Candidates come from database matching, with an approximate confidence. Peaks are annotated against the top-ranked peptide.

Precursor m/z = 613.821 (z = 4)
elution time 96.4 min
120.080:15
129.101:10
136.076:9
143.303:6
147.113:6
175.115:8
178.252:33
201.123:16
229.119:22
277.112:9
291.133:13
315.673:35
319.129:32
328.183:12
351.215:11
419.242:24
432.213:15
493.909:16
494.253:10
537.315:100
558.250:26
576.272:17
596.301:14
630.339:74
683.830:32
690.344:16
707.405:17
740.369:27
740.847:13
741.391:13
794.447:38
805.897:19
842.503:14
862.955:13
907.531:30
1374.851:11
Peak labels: 630.339 is y5, 315.673 is y5 2+, 842.503 is y7, 683.830 is b11 2+, 740.369 is b12 2+, 493.909 is b12 3+, 805.897 is b13 2+, 136.076 is Y immonium
Top candidate: KGDTIWIHDYHLMLVPQMVR, about even, 60%; other, about even, 40%

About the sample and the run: The sample: organism: Saccharomyces cerevisiae. Cleaved with trypsin. Tandem mass spectra were obtained by HCD.